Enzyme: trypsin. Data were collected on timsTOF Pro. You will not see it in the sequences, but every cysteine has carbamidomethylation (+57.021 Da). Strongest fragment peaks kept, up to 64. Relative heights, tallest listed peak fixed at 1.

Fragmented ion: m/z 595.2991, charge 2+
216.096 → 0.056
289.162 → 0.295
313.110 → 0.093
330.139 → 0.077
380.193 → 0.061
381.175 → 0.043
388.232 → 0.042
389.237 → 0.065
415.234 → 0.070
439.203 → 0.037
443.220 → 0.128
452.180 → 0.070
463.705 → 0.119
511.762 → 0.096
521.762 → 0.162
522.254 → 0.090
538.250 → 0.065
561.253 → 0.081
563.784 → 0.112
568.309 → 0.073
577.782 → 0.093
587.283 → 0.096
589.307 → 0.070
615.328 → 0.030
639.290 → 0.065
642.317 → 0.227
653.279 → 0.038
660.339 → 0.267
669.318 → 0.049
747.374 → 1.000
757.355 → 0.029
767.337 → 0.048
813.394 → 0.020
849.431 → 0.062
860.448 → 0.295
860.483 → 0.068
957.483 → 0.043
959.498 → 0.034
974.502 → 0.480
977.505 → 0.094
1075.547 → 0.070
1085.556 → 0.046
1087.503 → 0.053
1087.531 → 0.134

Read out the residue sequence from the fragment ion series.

Neutral mass 1188.584 Da (precursor m/z 595.2991, 2+).

Beginning at water plus a proton (19.018), read the y ions from the C-terminus:
y2 289.162: +270.144 = a gap, perhaps N + R
y3 388.232: +99.070 = V
y ion 660.339: +272.107 = unidentified residues
y ion 747.374: +87.035 = S
y ion 860.448: +113.074 = L/I
y ion 974.502: +114.054 = N
y ion 1075.547: +101.045 = T
Spacing between the final y ion and MH+: 114.04 = N

b ladder (N-terminus first), start = proton (1.007):
b2 216.096: +215.089 = a gap, perhaps N + T, or Q + S
b3 330.139: +114.043 = N
b4 443.220: +113.081 = L/I
b6 587.283: +144.063 = a gap, perhaps G + S

Across the two ladders, b 587.283 to the complement of y 660.339: 57.02 = G
Across the two ladders, b 587.283 to the complement of y 388.232: 215.08 = a gap, perhaps N + T, or Q + S

Together the steps give NTNLSG<gap 215.08>V<gap 270.144>, with each open stretch written as its mass. Each L may be isoleucine.

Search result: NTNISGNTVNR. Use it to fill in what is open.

215.08 Da is NT, whose residues add up to 215.091.
270.144 Da is NR, whose residues add up to 270.144.
Whole peptide: calculated 1188.585 Da, measured 1188.584.

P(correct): 99%
Peak assignments:
747.374	y7
974.502	y9
289.162	y2
860.448	y8
660.339	y6
443.220	b4
587.283	b6
313.110	b3-NH3
330.139	b3
1075.547	y10
216.096	b2
957.483	y9-NH3
388.232	y3